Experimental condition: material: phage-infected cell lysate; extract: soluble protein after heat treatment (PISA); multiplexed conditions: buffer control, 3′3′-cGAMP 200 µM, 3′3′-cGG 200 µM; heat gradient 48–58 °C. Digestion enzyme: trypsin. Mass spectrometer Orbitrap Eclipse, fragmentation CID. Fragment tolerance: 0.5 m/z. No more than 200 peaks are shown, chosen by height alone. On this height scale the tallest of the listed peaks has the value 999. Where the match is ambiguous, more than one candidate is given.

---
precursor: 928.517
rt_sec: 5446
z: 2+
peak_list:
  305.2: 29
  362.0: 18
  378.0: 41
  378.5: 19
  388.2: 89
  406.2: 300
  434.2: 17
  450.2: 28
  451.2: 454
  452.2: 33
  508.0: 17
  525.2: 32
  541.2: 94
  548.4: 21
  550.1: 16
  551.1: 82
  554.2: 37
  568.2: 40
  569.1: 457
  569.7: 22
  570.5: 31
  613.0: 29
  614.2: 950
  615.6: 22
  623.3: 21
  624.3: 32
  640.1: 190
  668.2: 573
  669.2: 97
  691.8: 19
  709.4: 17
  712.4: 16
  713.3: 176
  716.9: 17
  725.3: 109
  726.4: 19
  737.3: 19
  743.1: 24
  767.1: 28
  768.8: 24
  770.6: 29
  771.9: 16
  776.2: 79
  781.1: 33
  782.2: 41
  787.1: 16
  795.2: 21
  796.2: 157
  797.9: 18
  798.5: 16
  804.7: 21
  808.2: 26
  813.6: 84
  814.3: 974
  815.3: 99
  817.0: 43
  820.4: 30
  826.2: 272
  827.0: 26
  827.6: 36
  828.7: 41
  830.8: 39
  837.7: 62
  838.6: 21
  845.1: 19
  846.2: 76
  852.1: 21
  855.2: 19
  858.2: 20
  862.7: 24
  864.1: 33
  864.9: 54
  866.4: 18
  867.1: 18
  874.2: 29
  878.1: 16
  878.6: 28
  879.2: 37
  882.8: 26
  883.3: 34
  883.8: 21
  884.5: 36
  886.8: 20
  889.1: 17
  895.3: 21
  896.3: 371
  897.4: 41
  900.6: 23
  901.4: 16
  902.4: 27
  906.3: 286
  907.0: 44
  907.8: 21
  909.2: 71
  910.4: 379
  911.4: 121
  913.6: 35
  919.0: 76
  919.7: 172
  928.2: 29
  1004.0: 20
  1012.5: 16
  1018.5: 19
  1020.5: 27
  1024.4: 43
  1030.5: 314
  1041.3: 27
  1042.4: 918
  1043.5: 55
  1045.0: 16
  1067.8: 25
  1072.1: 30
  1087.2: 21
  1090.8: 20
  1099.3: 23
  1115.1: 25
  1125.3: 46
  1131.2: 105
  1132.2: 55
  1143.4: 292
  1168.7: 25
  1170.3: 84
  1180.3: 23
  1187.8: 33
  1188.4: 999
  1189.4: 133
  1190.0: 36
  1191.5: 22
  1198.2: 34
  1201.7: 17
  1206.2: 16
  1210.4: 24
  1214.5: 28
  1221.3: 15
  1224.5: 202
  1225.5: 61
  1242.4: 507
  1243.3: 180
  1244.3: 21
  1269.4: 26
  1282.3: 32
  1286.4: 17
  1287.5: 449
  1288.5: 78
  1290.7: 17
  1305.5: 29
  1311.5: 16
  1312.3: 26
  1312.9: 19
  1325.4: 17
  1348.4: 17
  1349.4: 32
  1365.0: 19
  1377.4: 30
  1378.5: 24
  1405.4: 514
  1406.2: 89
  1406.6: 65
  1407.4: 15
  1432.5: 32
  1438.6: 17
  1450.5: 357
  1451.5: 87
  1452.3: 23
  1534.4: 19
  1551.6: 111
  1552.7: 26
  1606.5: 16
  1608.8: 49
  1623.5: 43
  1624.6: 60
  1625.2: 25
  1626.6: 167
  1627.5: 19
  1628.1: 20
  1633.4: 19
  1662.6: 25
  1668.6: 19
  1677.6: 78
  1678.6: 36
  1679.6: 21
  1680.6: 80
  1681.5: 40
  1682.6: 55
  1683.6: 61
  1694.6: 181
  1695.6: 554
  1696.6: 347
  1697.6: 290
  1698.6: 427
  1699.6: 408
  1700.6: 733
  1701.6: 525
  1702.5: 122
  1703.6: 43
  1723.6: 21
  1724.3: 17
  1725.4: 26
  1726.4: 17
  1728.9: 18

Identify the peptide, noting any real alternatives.
[TMTpro]-TYVGTTDTVYK[TMTpro] - 99%

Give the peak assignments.
378.0 = a(1)+; 406.2 = b(1)+; 451.2 = y(1)+; 452.2 = y(1)+ iso1; 541.2 = a(2)+; 551.1 = b(2)-H2O+; 569.1 = b(2)+; 614.2 = y(2)+; 640.1 = a(3)+; 668.2 = b(3)+; 669.2 = b(3)+ iso1; 713.3 = y(3)+; 725.3 = b(4)+; 726.4 = b(4)+ iso1; 796.2 = y(4)-H2O+; 808.2 = b(5)-H2O+; 814.3 = y(4)+; 815.3 = y(4)+ iso1; 826.2 = b(5)+; 909.2 = b(6)-H2O+; 1024.4 = b(7)-H2O+; 1030.5 = y(6)+; 1042.4 = b(7)+; 1043.5 = b(7)+ iso1; 1143.4 = b(8)+; 1188.4 = y(8)+; 1189.4 = y(8)+ iso1; 1214.5 = a(9)+; 1224.5 = b(9)-H2O+; 1225.5 = b(9)-H2O+ iso1; 1242.4 = b(9)+; 1243.3 = b(9)+ iso1; 1287.5 = y(9)+; 1288.5 = y(9)+ iso1; 1405.4 = b(10)+; 1432.5 = y(10)-H2O+; 1450.5 = y(10)+; 1451.5 = y(10)+ iso1